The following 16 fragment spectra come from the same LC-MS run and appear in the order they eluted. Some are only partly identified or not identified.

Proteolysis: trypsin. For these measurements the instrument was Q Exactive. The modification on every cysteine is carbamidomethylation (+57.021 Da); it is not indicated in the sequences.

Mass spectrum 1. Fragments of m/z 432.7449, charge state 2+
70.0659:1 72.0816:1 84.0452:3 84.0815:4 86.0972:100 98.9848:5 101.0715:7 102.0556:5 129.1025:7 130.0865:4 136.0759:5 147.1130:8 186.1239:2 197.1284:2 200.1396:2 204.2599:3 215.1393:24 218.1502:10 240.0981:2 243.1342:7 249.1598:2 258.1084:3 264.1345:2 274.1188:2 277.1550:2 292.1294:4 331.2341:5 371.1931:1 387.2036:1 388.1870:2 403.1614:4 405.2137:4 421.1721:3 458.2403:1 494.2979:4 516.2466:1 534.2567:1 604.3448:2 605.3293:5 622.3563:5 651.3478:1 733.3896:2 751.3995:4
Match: ELQYIAK (moderate, 80%); else LEQYIAK (very weak, 5%)
Two adjacent residues could be the other way round.
Peak labels, taking the likeliest candidate: 147.1130 [y(1) +K], 218.1502 [y(2) +A], 331.2341 [y(3) +I], 494.2979 [y(4) +Y], 622.3563 [y(5) +Q], 243.1342 [b(2) +EL], 371.1931 [b(3) +Q], 534.2567 [b(4) +Y], 129.1025 [y(1)-H2O], 130.0865 [y(1)-NH3], 200.1396 [y(2)-H2O], 605.3293 [y(5)-NH3], 516.2466 [b(4)-H2O], 102.0556 [a(1)], 215.1393 [a(2)], 249.1598 [internal YI-CO], 264.1345 [internal QY-CO], 277.1550 [internal YI], 292.1294 [internal QY], 405.2137 [internal LQY], 84.0452 [immonium E-H2O], 84.0815 [immonium K-NH3], 86.0972 [immonium L/I], 101.0715 [immonium Q], 136.0759 [immonium Y]

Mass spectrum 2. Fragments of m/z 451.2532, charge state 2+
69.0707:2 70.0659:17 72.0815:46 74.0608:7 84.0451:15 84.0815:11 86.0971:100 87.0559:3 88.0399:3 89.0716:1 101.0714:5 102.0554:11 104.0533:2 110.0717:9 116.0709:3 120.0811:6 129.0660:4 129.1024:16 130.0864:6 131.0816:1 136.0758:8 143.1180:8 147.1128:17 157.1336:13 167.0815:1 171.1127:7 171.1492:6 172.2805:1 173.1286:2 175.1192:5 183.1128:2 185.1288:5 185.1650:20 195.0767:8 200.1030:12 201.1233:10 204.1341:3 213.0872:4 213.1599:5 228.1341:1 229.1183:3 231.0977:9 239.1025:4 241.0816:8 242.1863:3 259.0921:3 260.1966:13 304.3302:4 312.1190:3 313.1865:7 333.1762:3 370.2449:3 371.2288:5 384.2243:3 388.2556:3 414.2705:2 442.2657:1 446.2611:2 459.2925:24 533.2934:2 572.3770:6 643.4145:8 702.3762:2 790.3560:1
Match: EEAIAQLK (very strong, 98%)
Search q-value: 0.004
Peak labels: 147.1128 [y(1) +K], 260.1966 [y(2) +L], 388.2556 [y(3) +Q], 459.2925 [y(4) +A], 572.3770 [y(5) +I], 643.4145 [y(6) +A], 259.0921 [b(2) +EE], 129.1024 [y(1)-H2O], 130.0864 [y(1)-NH3], 242.1863 [y(2)-H2O], 370.2449 [y(3)-H2O], 371.2288 [y(3)-NH3], 442.2657 [y(4)-NH3], 241.0816 [b(2)-H2O], 312.1190 [b(3)-H2O], 102.0554 [a(1)], 231.0977 [a(2)], 157.1336 [internal AI-CO], 185.1288 [internal AI], 200.1030 [internal AQ], 313.1865 [internal IAQ], 384.2243 [internal AIAQ], 84.0451 [immonium E-H2O], 84.0815 [immonium K-NH3], 86.0971 [immonium L/I], 101.0714 [immonium Q]

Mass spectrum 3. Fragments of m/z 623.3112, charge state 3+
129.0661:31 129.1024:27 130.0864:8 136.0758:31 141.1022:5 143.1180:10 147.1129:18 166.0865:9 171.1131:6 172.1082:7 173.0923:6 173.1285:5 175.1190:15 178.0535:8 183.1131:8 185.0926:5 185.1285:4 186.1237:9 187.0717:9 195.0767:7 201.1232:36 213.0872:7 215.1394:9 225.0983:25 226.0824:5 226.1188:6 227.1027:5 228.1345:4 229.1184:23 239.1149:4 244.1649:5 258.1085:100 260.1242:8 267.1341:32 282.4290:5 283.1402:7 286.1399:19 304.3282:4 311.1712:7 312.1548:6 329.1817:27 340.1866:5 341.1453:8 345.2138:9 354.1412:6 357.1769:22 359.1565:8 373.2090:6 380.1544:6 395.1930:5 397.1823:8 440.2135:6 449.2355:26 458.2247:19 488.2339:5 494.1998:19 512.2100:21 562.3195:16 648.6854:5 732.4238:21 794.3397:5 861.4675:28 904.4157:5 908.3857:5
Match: SHESAPGQNVEGIIGASSK (very strong, 99%)
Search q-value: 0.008
Peak labels: 147.1129 [y(1) +K], 449.2355 [y(5)], 562.3195 [y(6) +I], 732.4238 [y(8) +GI], 861.4675 [y(9) +E], 225.0983 [b(2) +SH], 354.1412 [b(3) +E], 512.2100 [b(5) +SA], 794.3397 [b(8) +PGQ], 908.3857 [b(9) +N], 129.1024 [y(1)-H2O], 130.0864 [y(1)-NH3], 494.1998 [b(5)-H2O], 226.1188 [internal APG], 283.1402 [internal PGQ], 286.1399 [internal VEG], 329.1817 [internal IGAS], 397.1823 [internal PGQN]

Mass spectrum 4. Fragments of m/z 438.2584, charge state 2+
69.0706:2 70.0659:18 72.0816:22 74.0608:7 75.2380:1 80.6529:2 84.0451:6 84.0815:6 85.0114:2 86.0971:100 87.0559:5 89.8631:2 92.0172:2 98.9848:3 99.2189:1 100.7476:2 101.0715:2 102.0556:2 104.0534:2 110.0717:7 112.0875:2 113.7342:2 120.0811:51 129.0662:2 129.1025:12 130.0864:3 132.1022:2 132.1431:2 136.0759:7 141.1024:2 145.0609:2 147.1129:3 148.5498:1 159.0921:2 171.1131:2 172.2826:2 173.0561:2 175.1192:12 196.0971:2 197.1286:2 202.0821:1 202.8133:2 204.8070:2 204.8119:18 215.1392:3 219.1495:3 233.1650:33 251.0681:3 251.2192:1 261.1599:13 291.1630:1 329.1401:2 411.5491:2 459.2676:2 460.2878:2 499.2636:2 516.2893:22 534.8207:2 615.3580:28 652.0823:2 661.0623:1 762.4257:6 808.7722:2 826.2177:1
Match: IFVGGLNR (moderate, 80%)
Peak labels: 175.1192 [y(1) +R], 459.2676 [y(4) +GLN], 516.2893 [y(5) +G], 615.3580 [y(6) +V], 762.4257 [y(7) +F], 261.1599 [b(2) +IF], 499.2636 [y(5)-NH3], 233.1650 [a(2)], 171.1131 [internal GL], 72.0816 [immonium V], 86.0971 [immonium L/I], 87.0559 [immonium N], 112.0875 [immonium R-NH3], 120.0811 [immonium F]

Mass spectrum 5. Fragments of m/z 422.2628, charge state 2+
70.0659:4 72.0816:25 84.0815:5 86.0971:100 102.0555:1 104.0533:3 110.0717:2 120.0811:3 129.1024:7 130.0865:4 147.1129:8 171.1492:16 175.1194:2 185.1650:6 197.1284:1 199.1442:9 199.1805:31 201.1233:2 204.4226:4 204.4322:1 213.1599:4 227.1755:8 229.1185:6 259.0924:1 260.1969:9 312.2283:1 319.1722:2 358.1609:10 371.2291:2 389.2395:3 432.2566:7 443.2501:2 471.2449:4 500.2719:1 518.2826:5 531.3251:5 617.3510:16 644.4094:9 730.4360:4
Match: LLVEEIK (strong, 95%)
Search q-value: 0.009
Peak labels: 147.1129 [y(1) +K], 260.1969 [y(2) +I], 389.2395 [y(3) +E], 518.2826 [y(4) +E], 617.3510 [y(5) +V], 730.4360 [y(6) +L], 227.1755 [b(2) +LL], 129.1024 [y(1)-H2O], 130.0865 [y(1)-NH3], 371.2291 [y(3)-H2O], 500.2719 [y(4)-H2O], 199.1805 [a(2)], 185.1650 [internal LV-CO], 201.1233 [internal VE-CO], 213.1599 [internal LV], 229.1185 [internal VE], 259.0924 [internal EE], 358.1609 [internal VEE], 471.2449 [internal LVEE], 72.0816 [immonium V], 84.0815 [immonium K-NH3], 86.0971 [immonium L/I], 102.0555 [immonium E]

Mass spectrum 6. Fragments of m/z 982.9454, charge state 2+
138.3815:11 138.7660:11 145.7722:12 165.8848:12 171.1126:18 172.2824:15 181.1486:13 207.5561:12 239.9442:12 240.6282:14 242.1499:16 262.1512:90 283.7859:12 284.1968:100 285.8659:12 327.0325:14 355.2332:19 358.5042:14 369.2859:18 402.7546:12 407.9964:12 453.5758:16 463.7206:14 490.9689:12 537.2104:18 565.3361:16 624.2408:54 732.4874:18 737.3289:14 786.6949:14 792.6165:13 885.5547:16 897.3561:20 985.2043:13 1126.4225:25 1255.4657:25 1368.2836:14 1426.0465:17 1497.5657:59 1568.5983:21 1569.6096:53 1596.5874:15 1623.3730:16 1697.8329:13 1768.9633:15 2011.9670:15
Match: IGIIANNENDCLTCDSR (strong, 90%)
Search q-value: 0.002
Peak labels: 262.1512 [y(2) +SR], 537.2104 [y(4) +CD], 1497.5657 [y(12)], 1568.5983 [y(13) +A], 171.1126 [b(2) +IG], 284.1968 [b(3) +I], 565.3361 [b(6)-NH3], 355.2332 [internal GIIA]

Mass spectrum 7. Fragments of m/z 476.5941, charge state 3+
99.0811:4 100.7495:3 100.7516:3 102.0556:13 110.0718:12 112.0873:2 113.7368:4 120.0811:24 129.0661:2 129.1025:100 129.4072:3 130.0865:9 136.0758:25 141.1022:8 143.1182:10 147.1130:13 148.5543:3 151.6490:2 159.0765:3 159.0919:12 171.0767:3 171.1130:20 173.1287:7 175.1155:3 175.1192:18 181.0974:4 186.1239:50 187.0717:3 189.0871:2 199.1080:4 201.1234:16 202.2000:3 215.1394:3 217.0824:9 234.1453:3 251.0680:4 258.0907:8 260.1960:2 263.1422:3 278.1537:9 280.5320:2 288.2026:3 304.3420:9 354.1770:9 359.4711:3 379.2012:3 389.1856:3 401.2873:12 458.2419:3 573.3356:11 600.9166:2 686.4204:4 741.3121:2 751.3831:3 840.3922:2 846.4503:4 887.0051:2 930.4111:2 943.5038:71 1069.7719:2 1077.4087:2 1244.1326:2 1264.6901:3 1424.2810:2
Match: LGEGKPCIGDIIR (very strong, 99%)
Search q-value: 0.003
Peak labels: 175.1192 [y(1) +R], 288.2026 [y(2) +I], 401.2873 [y(3) +I], 573.3356 [y(5) +GD], 686.4204 [y(6) +I], 846.4503 [y(7) +C], 943.5038 [y(8) +P], 171.1130 [b(2) +LG], 143.1182 [a(2)], 102.0556 [immonium E], 112.0873 [immonium R-NH3]

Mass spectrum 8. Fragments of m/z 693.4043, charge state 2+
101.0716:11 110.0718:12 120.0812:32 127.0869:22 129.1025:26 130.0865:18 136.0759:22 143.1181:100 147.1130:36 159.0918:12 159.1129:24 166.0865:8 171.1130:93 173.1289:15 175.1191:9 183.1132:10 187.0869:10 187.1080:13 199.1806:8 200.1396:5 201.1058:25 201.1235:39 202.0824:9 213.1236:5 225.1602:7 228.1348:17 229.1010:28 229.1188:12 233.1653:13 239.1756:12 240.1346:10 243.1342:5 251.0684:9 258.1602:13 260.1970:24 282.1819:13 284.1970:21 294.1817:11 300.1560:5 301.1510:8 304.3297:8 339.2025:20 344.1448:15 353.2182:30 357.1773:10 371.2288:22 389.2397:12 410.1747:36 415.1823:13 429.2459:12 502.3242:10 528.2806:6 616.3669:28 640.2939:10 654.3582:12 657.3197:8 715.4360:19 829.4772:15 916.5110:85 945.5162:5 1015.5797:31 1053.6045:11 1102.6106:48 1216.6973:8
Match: no reliable match

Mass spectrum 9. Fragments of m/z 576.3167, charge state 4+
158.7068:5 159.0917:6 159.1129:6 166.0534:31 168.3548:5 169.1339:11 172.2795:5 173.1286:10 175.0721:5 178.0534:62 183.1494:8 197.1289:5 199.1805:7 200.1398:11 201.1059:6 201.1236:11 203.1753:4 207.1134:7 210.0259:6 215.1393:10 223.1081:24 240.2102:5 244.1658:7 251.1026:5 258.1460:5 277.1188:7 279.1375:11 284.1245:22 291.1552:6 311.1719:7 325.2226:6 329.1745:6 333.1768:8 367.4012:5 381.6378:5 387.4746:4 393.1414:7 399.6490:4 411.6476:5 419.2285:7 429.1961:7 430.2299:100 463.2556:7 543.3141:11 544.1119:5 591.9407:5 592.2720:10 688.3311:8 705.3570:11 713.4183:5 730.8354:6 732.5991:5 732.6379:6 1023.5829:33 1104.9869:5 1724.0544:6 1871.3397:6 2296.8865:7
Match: AKYDNIFEGLKPVNGLLPGEK (strong, 90%)
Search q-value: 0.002
Peak labels: 333.1768 [y(3) +GEK], 430.2299 [y(4) +P], 543.3141 [y(5) +L], 713.4183 [y(7) +GL], 1023.5829 [y(10) +PVN], 200.1398 [b(2) +AK], 592.2720 [b(5) +YDN], 705.3570 [b(6) +I], 258.1460 [y(2)-H2O], 688.3311 [b(6)-NH3], 284.1245 [internal PGE], 311.1719 [internal PVN], 325.2226 [internal KPV], 393.1414 [internal YDN]

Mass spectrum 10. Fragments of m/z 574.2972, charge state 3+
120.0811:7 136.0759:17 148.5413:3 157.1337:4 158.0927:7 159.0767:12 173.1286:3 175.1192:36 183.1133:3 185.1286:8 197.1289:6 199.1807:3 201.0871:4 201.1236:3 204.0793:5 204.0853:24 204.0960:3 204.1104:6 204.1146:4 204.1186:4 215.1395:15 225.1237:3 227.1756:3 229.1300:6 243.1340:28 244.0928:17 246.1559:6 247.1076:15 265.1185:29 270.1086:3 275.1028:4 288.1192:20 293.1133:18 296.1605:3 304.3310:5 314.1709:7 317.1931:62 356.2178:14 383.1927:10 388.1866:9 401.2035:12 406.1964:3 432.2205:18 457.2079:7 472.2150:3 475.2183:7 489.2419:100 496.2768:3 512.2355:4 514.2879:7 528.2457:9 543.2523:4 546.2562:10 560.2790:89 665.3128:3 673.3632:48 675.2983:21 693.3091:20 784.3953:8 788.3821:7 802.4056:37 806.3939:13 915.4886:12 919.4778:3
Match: no reliable match

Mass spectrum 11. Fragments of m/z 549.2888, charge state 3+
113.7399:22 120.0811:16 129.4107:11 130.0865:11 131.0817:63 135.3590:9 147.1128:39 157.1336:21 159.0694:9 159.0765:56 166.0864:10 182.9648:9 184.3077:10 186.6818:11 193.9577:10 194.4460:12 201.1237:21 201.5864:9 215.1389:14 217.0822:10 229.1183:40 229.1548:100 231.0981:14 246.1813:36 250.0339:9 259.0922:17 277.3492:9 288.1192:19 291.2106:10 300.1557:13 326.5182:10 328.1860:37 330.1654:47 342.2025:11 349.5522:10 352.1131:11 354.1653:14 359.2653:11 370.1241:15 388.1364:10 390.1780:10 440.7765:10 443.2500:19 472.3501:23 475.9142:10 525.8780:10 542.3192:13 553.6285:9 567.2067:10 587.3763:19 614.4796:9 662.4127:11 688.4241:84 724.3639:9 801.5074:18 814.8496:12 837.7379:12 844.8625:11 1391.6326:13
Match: SAEEELDALTDLLVK (very strong, 99%)
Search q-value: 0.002
Peak labels: 147.1128 [y(1) +K], 246.1813 [y(2) +V], 359.2653 [y(3) +L], 472.3501 [y(4) +L], 587.3763 [y(5) +D], 688.4241 [y(6) +T], 801.5074 [y(7) +L], 159.0765 [b(2) +SA], 288.1192 [b(3) +E], 130.0865 [y(1)-NH3], 229.1548 [y(2)-NH3], 542.3192 [y(10)-NH3^2], 131.0817 [a(2)], 201.1237 [internal LD-CO], 215.1389 [internal LT], 217.0822 [internal TD], 229.1183 [internal LD], 231.0981 [internal EE-CO], 259.0922 [internal EE], 300.1557 [internal LDA], 330.1654 [internal LTD], 342.2025 [internal DLL], 370.1241 [internal EEE-H2O], 388.1364 [internal EEE], 443.2500 [internal LTDL]

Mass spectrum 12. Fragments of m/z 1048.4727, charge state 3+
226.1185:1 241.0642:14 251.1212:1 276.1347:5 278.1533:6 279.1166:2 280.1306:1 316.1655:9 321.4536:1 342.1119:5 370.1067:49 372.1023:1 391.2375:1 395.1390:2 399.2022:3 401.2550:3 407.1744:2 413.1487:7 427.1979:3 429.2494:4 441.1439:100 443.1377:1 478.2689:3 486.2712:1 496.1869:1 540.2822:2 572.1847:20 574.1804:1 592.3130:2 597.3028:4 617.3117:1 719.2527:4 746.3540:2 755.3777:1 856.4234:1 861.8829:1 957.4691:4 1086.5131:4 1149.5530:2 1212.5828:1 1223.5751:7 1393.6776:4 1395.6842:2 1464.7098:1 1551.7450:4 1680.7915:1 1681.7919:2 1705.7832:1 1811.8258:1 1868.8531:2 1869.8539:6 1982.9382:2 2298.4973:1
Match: not identified

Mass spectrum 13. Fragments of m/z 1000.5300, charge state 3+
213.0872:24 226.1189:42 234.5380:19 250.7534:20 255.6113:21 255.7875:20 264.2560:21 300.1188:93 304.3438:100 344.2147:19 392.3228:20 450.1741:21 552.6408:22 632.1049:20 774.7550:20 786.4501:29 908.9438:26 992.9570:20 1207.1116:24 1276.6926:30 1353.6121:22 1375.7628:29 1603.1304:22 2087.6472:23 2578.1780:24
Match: unknown

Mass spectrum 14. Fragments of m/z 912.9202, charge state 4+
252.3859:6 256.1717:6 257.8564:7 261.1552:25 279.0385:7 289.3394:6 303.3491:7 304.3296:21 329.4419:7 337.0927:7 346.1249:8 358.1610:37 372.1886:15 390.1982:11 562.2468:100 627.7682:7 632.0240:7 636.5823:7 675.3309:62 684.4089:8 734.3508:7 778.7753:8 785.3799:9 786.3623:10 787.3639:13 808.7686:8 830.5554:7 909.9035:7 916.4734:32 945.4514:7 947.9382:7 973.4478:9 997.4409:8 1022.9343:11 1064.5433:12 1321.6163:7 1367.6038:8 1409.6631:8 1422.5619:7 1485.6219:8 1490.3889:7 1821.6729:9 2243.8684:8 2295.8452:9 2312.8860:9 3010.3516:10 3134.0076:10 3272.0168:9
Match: DEIISMFHPEESPHMFDVVSEEFLQLGDENK (strong, 90%)
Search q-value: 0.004
Peak labels: 261.1552 [y(2) +NK], 390.1982 [y(3) +E], 562.2468 [y(5) +GD], 675.3309 [y(6) +L], 916.4734 [y(8) +LQ], 1321.6163 [y(11) +EEF], 358.1610 [b(3) +DEI], 973.4478 [b(8)], 372.1886 [y(3)-H2O], 785.3799 [y(7)-H2O], 786.3623 [y(7)-NH3], 945.4514 [a(8)], 346.1249 [internal EES]

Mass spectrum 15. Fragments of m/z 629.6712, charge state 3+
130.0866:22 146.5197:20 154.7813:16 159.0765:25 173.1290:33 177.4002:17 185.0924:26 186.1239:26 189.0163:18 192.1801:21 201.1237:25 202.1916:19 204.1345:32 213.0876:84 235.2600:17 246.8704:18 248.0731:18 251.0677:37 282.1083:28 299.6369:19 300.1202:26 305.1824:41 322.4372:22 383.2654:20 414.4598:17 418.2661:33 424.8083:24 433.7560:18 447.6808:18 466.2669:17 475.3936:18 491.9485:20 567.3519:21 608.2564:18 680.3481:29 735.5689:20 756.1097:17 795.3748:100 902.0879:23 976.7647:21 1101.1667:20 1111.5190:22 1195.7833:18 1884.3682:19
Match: LPSLVGLPDSLDMMLTGK (strong, 90%)
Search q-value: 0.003
Peak labels: 204.1345 [y(2) +GK], 305.1824 [y(3) +T], 418.2661 [y(4) +L], 680.3481 [y(6) +MM], 795.3748 [y(7) +D], 567.3519 [b(6)], 130.0866 [y(1)-NH3], 186.1239 [y(2)-H2O], 201.1237 [y(4)-NH3^2], 282.1083 [internal PDS-H2O], 300.1202 [internal PDS], 383.2654 [internal LVGL]

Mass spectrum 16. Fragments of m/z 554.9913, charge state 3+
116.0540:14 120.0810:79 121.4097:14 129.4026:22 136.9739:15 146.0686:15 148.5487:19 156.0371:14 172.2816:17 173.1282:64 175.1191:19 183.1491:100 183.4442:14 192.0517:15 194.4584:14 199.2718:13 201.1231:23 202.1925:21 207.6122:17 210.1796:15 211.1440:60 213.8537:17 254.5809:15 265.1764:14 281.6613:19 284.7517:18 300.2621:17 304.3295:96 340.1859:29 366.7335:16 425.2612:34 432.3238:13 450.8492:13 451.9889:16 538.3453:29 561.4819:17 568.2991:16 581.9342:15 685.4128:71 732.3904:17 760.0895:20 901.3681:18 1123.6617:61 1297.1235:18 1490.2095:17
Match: ISPLEPLDIFLHLR (strong, 90%)
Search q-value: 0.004
Peak labels: 175.1191 [y(1) +R], 425.2612 [y(3) +HL], 538.3453 [y(4) +L], 685.4128 [y(5) +F], 1123.6617 [y(9)], 201.1231 [b(2) +IS], 173.1282 [a(2)], 340.1859 [internal PLE], 120.0810 [immonium F]